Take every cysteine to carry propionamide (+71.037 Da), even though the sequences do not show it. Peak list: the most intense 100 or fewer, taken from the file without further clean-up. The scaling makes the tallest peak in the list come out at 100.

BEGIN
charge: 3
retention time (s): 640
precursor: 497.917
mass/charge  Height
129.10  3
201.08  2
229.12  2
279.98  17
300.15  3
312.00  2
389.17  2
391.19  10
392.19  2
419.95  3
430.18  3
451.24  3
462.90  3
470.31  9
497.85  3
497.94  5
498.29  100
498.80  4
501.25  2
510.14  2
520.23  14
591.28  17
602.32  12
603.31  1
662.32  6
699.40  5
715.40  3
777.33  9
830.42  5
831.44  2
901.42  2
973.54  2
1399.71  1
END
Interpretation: SDKVTALDAAESER
P(correct): 0.90
Modified residues: none | Elemental formula: C60H102N18O26 | Calculated monoisotopic mass: 1490.7213 Da | Share of listed intensity explained: 34% | Cleavages seen: 6 of 13 | From protein: Myomesin 2a (myom2a, A0A8C4HV11) | Position in protein: 445-458 | Taxon: Dicentrarchus labrax
Assignments:
229.12	internal LD
300.15	internal ALD
389.17	y7++
391.19	y3+
392.19	y3+ M+1
451.24	b9++
520.23	y4+
591.28	y5+
602.32	b6+
662.32	y6+
715.40	b7+
777.33	y7+
830.42	b8+

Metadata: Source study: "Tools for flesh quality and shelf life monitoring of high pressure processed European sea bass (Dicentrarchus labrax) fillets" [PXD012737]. The analysed material came from Dicentrarchus labrax. The proteins were cleaved with trypsin. The instrument used was TripleTOF 5600.